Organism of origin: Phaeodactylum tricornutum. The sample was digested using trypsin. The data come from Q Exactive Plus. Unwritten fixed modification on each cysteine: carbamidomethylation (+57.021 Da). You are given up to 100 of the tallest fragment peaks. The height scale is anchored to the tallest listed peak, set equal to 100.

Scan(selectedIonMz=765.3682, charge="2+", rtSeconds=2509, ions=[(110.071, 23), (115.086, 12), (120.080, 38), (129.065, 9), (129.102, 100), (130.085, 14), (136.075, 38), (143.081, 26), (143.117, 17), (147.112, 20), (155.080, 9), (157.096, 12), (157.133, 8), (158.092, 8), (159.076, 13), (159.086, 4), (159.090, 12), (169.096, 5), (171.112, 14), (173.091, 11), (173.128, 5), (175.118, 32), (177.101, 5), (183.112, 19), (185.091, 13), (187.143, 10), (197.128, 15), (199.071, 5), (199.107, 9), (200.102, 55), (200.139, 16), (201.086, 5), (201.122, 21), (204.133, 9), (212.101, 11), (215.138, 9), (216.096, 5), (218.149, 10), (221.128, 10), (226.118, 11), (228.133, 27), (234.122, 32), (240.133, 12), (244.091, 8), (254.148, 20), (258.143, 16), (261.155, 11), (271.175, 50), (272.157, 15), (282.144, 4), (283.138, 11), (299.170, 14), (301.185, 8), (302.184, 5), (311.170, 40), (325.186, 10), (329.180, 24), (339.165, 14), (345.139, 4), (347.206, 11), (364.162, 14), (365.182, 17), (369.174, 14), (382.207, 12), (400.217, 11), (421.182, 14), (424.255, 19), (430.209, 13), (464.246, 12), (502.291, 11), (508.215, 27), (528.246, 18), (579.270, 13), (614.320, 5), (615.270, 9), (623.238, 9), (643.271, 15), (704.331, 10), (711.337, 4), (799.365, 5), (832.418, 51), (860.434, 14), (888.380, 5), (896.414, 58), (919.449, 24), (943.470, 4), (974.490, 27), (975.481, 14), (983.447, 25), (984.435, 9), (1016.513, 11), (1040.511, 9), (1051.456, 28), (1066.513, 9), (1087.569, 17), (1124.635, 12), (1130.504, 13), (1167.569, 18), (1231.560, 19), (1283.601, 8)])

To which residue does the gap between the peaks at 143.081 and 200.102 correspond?
A residue mass of 57.021, that of glycine (G), matches the observed gap of 57.021.

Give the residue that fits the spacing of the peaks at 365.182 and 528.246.
For a gap of 163.064, the match is tyrosine (Y), with residue mass 163.063.

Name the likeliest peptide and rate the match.
AAGVTFSPGVDYM(ox)AK
P(correct): 99%

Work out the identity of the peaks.
mz,ion
147.11,y1+ +K
218.15,y2+ +A
365.18,y3+ +M(ox)
528.25,y4+ +Y
643.27,y5+ +D
799.37,y7+ +GV
896.41,y8+ +P
983.45,y9+ +S
1130.50,y10+ +F
1231.56,y11+ +T
143.08,b2+ +AA
200.10,b3+ +G
299.17,b4+ +V
400.22,b5+ +T
129.10,y1-H2O+
130.09,y1-NH3+
200.14,y2-H2O+
201.12,y2-NH3+
301.19,y3-CH4SO+
464.25,y4-CH4SO+
579.27,y5-CH4SO+
832.42,y8-CH4SO+
919.45,y9-CH4SO+
1066.51,y10-CH4SO+
1167.57,y11-CH4SO+
382.21,b5-H2O+
115.09,a2+
271.18,a4+
228.13,AGV internal
240.13,GVT-H2O internal
254.15,PGV internal
258.14,GVT internal
329.18,AGVT internal
369.17,PGVD internal
120.08,F immonium
136.08,Y immonium

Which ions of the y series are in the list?
y1, y2, y3, y4, y5, y7, y8, y9, y10 and y11.